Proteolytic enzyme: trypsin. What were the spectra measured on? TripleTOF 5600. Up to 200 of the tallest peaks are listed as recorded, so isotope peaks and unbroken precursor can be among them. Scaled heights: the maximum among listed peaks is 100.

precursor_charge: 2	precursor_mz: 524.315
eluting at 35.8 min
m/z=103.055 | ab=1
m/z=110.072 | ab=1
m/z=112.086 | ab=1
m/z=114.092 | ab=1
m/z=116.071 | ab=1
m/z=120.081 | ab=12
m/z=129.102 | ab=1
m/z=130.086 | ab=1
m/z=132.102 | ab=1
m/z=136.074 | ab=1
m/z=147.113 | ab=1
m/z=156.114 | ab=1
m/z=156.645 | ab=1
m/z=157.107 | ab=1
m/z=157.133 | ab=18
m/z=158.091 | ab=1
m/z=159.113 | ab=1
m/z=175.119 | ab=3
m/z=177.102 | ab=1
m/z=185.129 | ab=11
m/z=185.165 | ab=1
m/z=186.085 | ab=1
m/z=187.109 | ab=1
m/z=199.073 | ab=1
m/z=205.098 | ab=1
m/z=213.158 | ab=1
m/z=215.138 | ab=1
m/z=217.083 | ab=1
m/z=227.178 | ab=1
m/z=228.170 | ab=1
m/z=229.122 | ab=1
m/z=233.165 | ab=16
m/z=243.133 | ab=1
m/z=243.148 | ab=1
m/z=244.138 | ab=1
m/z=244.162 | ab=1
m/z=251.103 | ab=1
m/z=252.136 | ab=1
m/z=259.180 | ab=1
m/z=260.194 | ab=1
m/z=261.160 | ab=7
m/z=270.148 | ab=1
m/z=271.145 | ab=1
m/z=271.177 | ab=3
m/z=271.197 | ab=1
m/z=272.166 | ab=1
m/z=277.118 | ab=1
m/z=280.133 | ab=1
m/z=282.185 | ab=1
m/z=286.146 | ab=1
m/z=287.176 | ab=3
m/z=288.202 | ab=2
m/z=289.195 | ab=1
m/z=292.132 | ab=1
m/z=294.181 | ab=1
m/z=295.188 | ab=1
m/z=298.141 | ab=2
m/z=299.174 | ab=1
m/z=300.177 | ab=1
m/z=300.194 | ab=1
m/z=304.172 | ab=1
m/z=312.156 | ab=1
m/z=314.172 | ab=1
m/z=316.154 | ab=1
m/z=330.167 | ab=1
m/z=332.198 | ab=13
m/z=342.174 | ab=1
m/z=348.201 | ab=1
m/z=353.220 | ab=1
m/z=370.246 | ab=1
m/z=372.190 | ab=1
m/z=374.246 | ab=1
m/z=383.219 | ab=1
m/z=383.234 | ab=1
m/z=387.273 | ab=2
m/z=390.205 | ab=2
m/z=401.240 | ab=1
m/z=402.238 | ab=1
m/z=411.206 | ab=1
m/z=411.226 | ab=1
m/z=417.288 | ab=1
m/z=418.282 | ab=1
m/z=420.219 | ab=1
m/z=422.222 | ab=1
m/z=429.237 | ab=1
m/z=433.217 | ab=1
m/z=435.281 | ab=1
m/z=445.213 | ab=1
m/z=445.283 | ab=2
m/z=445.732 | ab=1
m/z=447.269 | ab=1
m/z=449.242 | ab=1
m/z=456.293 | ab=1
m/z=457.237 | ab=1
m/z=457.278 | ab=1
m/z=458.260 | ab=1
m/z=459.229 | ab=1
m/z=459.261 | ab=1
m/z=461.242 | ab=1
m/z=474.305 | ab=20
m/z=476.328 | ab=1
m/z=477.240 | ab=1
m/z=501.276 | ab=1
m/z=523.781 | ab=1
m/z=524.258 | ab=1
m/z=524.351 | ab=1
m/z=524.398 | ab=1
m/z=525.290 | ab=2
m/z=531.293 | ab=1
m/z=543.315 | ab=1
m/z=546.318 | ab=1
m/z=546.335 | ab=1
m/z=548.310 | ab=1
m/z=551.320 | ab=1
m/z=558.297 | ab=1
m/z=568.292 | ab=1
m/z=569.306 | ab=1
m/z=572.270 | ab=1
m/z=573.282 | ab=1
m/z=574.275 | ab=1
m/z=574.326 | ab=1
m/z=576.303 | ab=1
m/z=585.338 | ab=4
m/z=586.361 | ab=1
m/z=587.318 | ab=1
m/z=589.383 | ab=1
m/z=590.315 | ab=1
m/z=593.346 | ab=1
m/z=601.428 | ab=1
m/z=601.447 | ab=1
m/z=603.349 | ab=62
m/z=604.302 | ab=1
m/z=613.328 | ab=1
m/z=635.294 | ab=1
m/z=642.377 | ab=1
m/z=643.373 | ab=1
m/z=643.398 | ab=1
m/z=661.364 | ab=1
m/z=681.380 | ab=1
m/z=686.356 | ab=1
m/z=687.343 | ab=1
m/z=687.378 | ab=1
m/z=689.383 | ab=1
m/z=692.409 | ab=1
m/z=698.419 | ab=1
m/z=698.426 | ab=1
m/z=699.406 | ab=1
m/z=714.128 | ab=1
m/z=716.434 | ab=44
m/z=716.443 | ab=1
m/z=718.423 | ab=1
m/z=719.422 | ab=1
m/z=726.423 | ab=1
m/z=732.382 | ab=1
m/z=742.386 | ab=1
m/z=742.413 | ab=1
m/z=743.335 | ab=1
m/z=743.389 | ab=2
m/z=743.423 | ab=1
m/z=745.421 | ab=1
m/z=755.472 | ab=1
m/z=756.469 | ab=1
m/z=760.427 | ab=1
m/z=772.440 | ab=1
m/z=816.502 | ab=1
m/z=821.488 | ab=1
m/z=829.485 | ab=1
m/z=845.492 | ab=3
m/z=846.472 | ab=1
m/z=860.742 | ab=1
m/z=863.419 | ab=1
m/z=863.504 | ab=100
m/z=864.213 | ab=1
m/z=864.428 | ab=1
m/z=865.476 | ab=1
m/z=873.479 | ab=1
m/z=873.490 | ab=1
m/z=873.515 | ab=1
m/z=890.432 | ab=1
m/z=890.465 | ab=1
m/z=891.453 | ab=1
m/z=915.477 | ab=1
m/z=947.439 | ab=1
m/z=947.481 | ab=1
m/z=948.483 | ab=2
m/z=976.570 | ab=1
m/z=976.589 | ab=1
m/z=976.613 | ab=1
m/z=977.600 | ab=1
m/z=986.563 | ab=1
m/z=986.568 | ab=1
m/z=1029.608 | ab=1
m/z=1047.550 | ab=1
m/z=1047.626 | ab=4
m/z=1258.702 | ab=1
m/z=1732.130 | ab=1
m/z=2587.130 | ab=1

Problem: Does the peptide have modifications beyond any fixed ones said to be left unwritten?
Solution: No.

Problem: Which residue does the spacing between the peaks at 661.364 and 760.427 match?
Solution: The distance between the peaks is 99.063, which fits the residue mass of valine (V), 99.068.

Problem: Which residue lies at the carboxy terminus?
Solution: Arginine, written R.

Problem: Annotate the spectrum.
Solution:
y1+: 175.119
y2+: 288.202
y3+: 387.273
y4+: 474.305
y5+: 603.349
y6+: 716.434
y7+: 863.504
y8+: 976.589
b2+: 185.129
b3+: 332.198
b4+: 445.283
b5+: 574.326
b6+: 661.364
b7+: 760.427
b8+: 873.515
y1-NH3+: 158.091
y2-NH3+: 271.177
y3-NH3+: 370.246
y4-H2O+: 456.293
y4-NH3+: 457.278
y5-H2O+: 585.338
y6-H2O+: 698.426
y6-NH3+: 699.406
y7-H2O+: 845.492
y7-NH3+: 846.472
b7-H2O+: 742.413
a2+: 157.133
a4+: 417.288
a5+: 546.335
precursor+: 1047.626
internal-SV-CO: 159.113
internal-SV: 187.109
internal-ES-H2O: 199.073
internal-IE-CO: 215.138
internal-ES: 217.083
internal-IF-CO: 233.165
internal-IE: 243.133
internal-IF: 261.160
internal-ESV-H2O: 298.141
internal-SVI: 300.194
internal-IES-H2O: 312.156
internal-ESV: 316.154
internal-IES: 330.167
internal-FIE-H2O: 372.190
internal-IFI: 374.246
internal-FIE: 390.205
internal-IESV: 429.237
internal-FIES: 477.240
immonium R-NH3: 112.086
immonium F: 120.081
internal-IE isotope: 244.138
y8+ isotope: 977.600

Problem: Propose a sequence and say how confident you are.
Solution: {"AIFIESVIR": "99%"}